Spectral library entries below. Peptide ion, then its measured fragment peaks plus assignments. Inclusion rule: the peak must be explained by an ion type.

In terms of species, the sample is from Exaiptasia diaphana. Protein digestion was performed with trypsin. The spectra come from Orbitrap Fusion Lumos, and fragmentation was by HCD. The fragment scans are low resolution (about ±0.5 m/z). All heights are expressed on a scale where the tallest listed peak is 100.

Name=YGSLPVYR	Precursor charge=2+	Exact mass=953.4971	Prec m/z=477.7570
            ProductMz    Relative intensity            annotation
-----------------------------------------------------------------
               792.33                    27                y7 M+1
               791.32                    51                    y7
               735.34                    15                y6 M+1
               734.33                    28                    y6
               647.34                    14                    y5
               535.24                    40                y4 M+1
               534.22                   100                    y4
               308.10                    30                    b3
               290.14                    25                b3-H2O
               221.08                    28                    b2
               175.06                    30                    y1
$$$$
Posterior probability: 98%

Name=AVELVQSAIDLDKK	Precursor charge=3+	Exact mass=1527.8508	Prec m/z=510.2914
            ProductMz    Relative intensity            annotation
-----------------------------------------------------------------
              1017.43                    21                    y9
               890.34                    26                y8 M+1
               889.38                    46                    y8
               802.37                    20                    y7
               618.27                    22                    y5
               558.67                    23                 y10++
               275.17                    18                    y2
               171.08                    44                    b2
               147.16                    20                    y1
               143.11                   100                    a2
               129.15                    41                y1-H2O
$$$$
Posterior probability: 99%

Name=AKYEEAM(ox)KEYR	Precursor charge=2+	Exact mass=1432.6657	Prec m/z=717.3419
            ProductMz    Relative intensity            annotation
-----------------------------------------------------------------
              1235.42                    29                y9 M+1
              1234.40                    48                    y9
              1072.37                    25                y8 M+1
              1071.33                    46                    y8
               942.39                    41                    y7
               813.25                    27                    y6
               708.40                    51          parent-H2O++
               682.28                    28                 y10++
               664.28                    21                    a6
               621.35                    26                    b5
               617.96                   100                  y9++
               595.31                    25                    y4
               363.17                    24                    b3
               338.16                    47                    y2
               200.14                    46                    b2
               175.13                    21                    y1
$$$$
Posterior probability: 99%